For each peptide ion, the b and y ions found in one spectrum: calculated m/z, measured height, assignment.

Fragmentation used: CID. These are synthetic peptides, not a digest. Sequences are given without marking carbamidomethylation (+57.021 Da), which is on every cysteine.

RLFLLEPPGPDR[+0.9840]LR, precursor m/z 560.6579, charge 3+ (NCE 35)
329.188 1 y5++
386.739 2 b6++
406.225 2 y7++
435.266 2 b7++
454.751 100 y8++
483.792 1 b8++
512.303 2 b9++
519.272 2 y9++
530.345 2 b4
643.429 3 b5
657.368 2 y5
772.472 36 b6
811.442 4 y7
908.495 3 y8

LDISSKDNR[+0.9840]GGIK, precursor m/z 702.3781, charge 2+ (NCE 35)
229.118 3 b2
317.218 9 y3
342.202 4 b3
374.240 100 y4
380.198 1 b7++
429.234 8 b4
437.219 3 b8++
444.749 2 y8++
516.266 17 b5
531.325 21 y5
544.273 5 b10++
572.783 2 b11++
588.323 91 y11++
629.325 3 b12++
644.361 14 b6
645.368 26 y6
759.388 36 b7
760.395 23 y7
873.431 7 b8
888.490 11 y8
975.522 14 y9
1030.516 7 b9
1062.554 7 y10
1144.559 2 b11
1257.643 25 b12

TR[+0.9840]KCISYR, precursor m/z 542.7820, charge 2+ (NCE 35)
175.119 1 y1
259.140 6 b2
338.182 2 y2
387.235 2 b3
413.716 26 y6++
425.214 8 y3
492.258 2 y7++
538.298 4 y4
660.350 2 b5
698.329 26 y5
826.424 100 y6
910.445 1 b7

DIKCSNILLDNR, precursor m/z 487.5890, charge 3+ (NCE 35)
175.119 2 y1
229.118 4 b2
259.126 6 b4++
289.162 9 y2
315.682 27 y5++
357.213 4 b3
359.663 6 b6++
372.224 7 y6++
404.189 34 y3
416.205 51 b7++
429.246 5 y7++
472.747 100 b8++
517.273 84 y4
529.289 31 b9++
552.777 2 y9++
586.803 5 b10++
604.276 1 b5
616.824 11 y10++
630.357 44 y5
643.824 2 b11++
718.319 14 b6
743.441 5 y6
831.403 28 b7
944.487 5 b8